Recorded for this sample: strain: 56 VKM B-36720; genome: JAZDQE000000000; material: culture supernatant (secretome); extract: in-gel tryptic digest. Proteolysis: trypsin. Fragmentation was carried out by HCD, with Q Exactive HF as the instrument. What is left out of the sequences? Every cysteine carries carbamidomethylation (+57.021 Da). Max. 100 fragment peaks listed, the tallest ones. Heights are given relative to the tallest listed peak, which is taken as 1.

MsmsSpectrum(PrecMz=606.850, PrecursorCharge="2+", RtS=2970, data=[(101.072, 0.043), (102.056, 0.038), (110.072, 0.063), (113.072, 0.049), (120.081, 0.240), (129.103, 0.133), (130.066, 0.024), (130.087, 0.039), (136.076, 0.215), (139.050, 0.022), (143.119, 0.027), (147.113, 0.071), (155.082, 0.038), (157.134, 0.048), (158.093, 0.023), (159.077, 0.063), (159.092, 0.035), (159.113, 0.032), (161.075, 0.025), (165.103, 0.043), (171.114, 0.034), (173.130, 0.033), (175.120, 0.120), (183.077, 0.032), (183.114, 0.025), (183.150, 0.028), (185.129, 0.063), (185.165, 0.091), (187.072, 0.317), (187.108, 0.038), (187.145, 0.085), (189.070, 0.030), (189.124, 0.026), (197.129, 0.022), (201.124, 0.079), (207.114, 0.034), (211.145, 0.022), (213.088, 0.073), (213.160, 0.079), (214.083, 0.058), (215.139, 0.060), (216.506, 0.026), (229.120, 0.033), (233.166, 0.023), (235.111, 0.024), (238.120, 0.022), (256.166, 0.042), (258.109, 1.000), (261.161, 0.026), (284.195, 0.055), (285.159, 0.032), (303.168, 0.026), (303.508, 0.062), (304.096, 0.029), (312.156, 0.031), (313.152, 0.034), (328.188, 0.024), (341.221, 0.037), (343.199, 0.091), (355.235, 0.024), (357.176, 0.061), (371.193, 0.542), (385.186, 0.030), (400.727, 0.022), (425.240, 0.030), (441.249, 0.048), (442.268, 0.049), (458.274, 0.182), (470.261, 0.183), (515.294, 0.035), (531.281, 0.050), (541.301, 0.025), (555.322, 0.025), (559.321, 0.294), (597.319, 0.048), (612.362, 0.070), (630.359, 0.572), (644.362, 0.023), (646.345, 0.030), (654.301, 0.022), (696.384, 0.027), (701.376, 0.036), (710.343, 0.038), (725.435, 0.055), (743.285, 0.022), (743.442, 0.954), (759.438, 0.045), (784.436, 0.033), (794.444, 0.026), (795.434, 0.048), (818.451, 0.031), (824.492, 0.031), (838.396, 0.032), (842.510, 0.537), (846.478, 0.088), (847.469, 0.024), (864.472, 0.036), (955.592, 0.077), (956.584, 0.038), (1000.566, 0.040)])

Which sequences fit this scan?
* DAALVLATPSVR, probability 90%

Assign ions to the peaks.
175.120 = y1; 458.274 = y4; 559.321 = y5; 630.359 = y6; 743.442 = y7; 842.510 = y8; 955.592 = y9; 187.072 = b2; 258.109 = b3; 371.193 = b4; 470.261 = b5; 158.093 = y1-NH3; 441.249 = y4-NH3; 725.435 = y7-H2O; 159.077 = a2; 343.199 = a4; 442.268 = a5; 157.134 = int AL-CO; 159.113 = int SV-CO; 185.129 = int AL; 185.165 = int LV-CO; 187.108 = int SV; 213.160 = int LV; 256.166 = int AAL; 355.235 = int AALV; 357.176 = int ATPS